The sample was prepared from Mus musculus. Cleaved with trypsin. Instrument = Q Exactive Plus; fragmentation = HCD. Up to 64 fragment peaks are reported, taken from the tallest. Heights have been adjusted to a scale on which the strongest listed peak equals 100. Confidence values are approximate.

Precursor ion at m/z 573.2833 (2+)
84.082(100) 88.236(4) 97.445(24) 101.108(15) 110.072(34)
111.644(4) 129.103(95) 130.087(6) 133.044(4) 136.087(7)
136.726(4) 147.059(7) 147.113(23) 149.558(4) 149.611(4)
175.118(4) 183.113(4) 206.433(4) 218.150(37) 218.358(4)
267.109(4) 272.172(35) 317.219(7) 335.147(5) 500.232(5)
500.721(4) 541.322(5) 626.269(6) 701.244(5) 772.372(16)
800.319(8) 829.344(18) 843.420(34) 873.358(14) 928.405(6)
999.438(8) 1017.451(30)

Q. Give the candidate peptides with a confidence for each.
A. KC[Propionamide]AC[Carbamidomethyl]ASHVAK - highly likely

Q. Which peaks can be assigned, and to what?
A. immonium K-NH3 (84.082), y1-H2O (129.103), y2 (218.150), y8 (843.420), immonium H (110.072), y9 (1017.451), y1 (147.113), b7 (829.344), y7 (772.372), a1 (101.108), b9 (999.438), y3 (317.219), b8 (928.405), y1-NH3 (130.087), b9^2 (500.232), y9-NH3^2 (500.721), immonium C(cam) (133.044)

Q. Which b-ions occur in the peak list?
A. b7, b8 and b9.

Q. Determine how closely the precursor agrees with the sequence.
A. m/z calculated: 573.2813. Resulting error: +3.4 ppm.

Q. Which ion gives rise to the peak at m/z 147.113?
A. The ion y1 accounts for m/z 147.113: the last residue (K), charge 1+.

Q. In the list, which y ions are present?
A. y1, y2, y3, y7, y8 and y9.